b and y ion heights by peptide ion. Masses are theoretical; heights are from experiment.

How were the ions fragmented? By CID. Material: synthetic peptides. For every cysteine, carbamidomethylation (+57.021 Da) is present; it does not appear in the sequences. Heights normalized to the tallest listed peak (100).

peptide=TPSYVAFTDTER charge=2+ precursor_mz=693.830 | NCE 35
199.108	1	b2
286.140	2	b3
304.162	2	y2
384.680	1	y6++
405.209	9	y3
420.198	1	y7++
449.203	9	b4
469.733	1	y8++
520.236	17	y4
548.271	17	b5
551.264	1	y9++
594.780	1	y10++
619.309	8	b6
621.284	24	y5
643.307	19	y11++
766.377	3	b7
768.352	50	y6
839.389	100	y7
867.425	2	b8
938.458	54	y8
982.452	4	b9
1083.499	1	b10
1101.521	12	y9
1188.553	15	y10
1212.542	1	b11
1285.606	1	y11

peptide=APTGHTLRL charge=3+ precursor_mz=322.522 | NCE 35
132.102	1	y1
169.097	12	b2
201.147	2	y3++
232.616	4	b5++
251.671	4	y4++
270.145	1	b3
283.140	1	b6++
288.203	1	y2
320.200	1	y5++
327.166	1	b4
339.682	2	b7++
348.711	4	y6++
399.235	100	y7++
401.287	2	y3
417.733	3	b8++
447.761	79	y8++
464.225	1	b5
502.335	4	y4
565.273	1	b6
639.394	1	y5
678.357	1	b7
696.415	1	y6
797.463	1	y7

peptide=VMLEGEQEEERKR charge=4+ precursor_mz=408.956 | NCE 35
152.111	1	y2++
175.119	1	y1
196.791	1	y4+++
230.161	1	y3++
231.116	8	b2
239.805	1	y5+++
282.819	1	y6+++
294.682	1	y4++
303.214	1	y2
325.505	3	y7+++
344.200	2	b3
359.204	3	y5++
368.520	1	y8+++
387.527	3	y9+++
423.725	7	y6++
430.541	2	y10+++
459.315	1	y3
468.236	100	y11+++
473.243	3	b4
486.901	1	b12+++
487.754	20	y7++
511.916	32	y12+++
530.264	2	b5
552.276	1	y8++
580.786	25	y9++
588.358	1	y4
645.308	12	y10++
659.307	1	b6
665.801	1	b11++
701.850	2	y11++
787.365	1	b7
916.408	1	b8
1045.451	1	b9

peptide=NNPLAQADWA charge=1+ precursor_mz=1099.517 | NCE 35
326.146	1	b3
439.230	1	b4
462.198	1	y4
510.267	4	b5
590.257	5	y5
638.326	10	b6
661.294	5	y6
709.363	16	b7
774.378	2	y7
824.390	25	b8
871.431	38	y8
985.474	3	y9
1010.469	100	b9